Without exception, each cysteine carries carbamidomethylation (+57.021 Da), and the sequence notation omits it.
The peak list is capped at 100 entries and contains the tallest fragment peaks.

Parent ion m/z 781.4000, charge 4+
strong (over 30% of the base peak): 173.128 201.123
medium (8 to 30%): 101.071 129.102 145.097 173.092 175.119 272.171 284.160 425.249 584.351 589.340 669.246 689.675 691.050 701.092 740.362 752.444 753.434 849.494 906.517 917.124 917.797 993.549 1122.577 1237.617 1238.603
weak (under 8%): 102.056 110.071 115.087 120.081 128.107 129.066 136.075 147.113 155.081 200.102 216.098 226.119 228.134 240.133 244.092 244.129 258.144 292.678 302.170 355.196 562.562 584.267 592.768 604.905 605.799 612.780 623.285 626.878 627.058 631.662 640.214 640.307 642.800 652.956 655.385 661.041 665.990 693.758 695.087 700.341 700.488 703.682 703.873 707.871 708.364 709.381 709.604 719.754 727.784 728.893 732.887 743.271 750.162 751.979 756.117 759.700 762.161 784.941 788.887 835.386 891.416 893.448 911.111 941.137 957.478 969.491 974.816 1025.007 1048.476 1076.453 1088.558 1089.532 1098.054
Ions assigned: 175.119 y1, 272.171 y2, 584.351 y5, 292.678 y5++, 655.385 y6, 752.444 y7, 849.494 y8, 425.249 y8++, 906.517 y9, 993.549 y10, 1122.577 y11, 1237.617 y12, 732.887 y14++, 969.491 y18++, 917.124 y26+++, 201.123 b2, 302.170 b3, 893.448 b17++, 788.887 y15-NH3++, 1025.007 y19-NH3++, 1088.558 y20-H2O++, 284.160 b3-H2O, 355.196 b4-H2O, 173.128 a2, 129.066 int(AG), 145.097 int(TA-CO), 155.081 int(GP), 173.092 int(TA), 200.102 int(AAG), 216.098 int(EN-CO), 226.119 int(TAA-H2O), 228.134 int(NI), 240.133 int(EK-H2O), 244.092 int(EN), 244.129 int(TAA), 258.144 int(EK), 101.071 immonium Q, 102.056 immonium E
Sequence: TVTAAGAENIQQKTDEKVDESGPPAPSKPR picked at isotope +1 [high]
Theoretical neutral mass: 3120.5687 Da
Intensity explained: 57%
Bond coverage: 16 of 29
Protein's organism: Homo sapiens
Measured neutral mass: 3121.571 Da (M+1 peak)

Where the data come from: The sample is from Homo sapiens. Conditions of this sample: material: peripheral blood mononuclear cells; treatment: untreated control; extract: nuclear proteins; method: Q Exactive LC-MS/MS. The proteins had been digested by trypsin. Fragmentation = HCD.